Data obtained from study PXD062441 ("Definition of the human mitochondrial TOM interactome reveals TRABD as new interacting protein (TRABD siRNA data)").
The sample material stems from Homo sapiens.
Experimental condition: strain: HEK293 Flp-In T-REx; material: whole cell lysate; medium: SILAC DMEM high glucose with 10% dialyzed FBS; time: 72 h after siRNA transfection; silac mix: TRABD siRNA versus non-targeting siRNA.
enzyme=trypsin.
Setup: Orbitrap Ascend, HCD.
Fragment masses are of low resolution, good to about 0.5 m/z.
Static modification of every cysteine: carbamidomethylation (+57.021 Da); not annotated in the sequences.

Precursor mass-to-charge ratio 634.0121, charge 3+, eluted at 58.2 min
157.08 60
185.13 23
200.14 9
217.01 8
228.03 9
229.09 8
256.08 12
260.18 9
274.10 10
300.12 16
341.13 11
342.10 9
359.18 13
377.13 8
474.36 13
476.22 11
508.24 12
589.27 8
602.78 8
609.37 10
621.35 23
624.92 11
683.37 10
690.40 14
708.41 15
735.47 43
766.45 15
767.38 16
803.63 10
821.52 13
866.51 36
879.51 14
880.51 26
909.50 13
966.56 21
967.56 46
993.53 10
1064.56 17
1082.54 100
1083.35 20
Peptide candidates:
1) HLVGVDSLIGPETQIGEK(+8.01) (0.90)
Modifications: a heavy SILAC label on K18
Formula: C77[13C]6H138N20[15N]2O28
Theoretical neutral mass: 1899.0193 Da
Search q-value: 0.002
Source protein: Translation initiation factor eIF2B subunit gamma (EIF2B3, Q9NR50)
Protein positions: 350-367
Species: Homo sapiens
Fragment assignments:
b6+	621.35
y9+	966.56
b7+	708.41
b7-H2O+	690.40
b8+	821.52
y8+	909.50
y3+	341.13
b12++	609.37
y6+	683.37